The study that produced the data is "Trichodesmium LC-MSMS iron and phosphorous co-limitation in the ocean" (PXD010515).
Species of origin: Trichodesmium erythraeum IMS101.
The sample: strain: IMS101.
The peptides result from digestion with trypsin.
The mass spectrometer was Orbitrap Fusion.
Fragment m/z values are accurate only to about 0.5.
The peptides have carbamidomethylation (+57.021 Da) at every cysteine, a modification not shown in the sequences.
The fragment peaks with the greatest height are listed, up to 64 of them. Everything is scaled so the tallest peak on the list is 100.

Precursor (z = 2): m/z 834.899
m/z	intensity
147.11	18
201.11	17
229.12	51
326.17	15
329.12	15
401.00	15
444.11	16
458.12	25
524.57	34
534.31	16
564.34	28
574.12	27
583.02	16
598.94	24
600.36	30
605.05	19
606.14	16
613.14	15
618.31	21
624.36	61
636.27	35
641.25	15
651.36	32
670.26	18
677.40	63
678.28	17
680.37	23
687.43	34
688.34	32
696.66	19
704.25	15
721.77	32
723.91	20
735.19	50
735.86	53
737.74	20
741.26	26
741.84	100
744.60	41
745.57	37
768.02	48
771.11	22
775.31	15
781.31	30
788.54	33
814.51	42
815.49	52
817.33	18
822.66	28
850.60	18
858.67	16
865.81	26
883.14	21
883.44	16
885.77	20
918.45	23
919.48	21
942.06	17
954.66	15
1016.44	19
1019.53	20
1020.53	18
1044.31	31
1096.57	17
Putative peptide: VEFNCTTENVQSIK (confidence 90%)
Mods: only the fixed ones
Molecular formula: C70H113N19O26S
From protein: Photosystem I assembly protein Ycf4 (ycf4, Q118V7)
Observed mass: 1667.783 Da
Fragment assignments:
147.11  y1
201.11  a2
229.12  b2
329.12  y3-H2O
574.12  y5
670.26  y6-H2O
817.33  y7
918.45  y8
1019.53  y9